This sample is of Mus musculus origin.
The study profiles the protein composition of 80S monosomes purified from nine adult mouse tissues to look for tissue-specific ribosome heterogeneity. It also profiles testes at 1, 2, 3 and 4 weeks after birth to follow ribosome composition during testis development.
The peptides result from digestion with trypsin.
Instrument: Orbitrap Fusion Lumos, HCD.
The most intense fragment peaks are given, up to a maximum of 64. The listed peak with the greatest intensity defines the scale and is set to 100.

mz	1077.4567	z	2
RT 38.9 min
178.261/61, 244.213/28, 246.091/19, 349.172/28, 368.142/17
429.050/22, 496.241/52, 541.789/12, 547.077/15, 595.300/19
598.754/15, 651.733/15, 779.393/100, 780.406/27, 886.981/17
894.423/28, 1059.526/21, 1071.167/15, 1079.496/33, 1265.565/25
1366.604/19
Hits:
- MNAENNNTGEGQDPSVFSDK - 0.90
Chemical formula: C86H132N26O37S
Precursor error: +1.0 ppm
Explained intensity: 52%
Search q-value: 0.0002
Protein: Steroid 17-alpha-hydroxylase/17,20 lyase (Cyp17a1, P27786)
Species: Mus musculus
Measured neutral mass: 2152.899 Da
Stretches of unproven order: M1-N2, A3-N7, G9-E10, G11-Q12, P14-V16, S18-K20
Fragment matches: b2 = 246.09 | y3 = 349.17 | y4 = 496.24 | y7 = 779.39 | y8 = 894.42 | y10 = 1079.50 | y12 = 1265.57 | y13 = 1366.60